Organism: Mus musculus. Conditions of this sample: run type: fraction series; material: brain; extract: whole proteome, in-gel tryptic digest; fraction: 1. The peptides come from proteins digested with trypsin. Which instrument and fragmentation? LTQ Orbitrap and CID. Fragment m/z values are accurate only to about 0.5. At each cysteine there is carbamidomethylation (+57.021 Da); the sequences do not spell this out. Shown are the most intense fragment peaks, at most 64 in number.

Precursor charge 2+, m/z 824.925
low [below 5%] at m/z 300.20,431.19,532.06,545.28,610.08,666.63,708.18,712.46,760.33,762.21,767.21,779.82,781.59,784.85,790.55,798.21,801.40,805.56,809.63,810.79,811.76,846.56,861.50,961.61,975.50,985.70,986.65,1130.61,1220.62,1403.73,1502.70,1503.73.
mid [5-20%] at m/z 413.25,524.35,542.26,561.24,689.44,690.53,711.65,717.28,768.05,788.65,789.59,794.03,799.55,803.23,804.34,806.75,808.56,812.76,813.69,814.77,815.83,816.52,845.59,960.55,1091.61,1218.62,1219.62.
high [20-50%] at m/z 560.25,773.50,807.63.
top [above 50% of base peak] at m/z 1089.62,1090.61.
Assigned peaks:
689.44  y6
845.59  y8 +GV
1089.62  y10 +PF
545.28  y10^2+
1218.62  y11 +E
717.28  y13^2+ +TL
431.19  b4
560.25  b5 +E
804.34  b7 +PF
861.50  b8 +G
960.55  b9 +V
1403.73  b13
1502.70  b14 +V
975.50  y9-NH3
300.20  b3-H2O
413.25  b4-H2O
542.26  b5-H2O
815.83  precursor-H2O^2+
561.24  b5 isotope
846.56  y8 isotope
961.61  b9 isotope
1090.61  y10 isotope
1219.62  y11 isotope
1503.73  b14 isotope
Best hit: DTTLEPFGVNSLEVK (99%)
PTMs: none; Molecular formula: C73H117N17O26; Theoretical neutral mass: 1647.8356 Da; Species: Mus musculus; Neutral mass: 1647.835 Da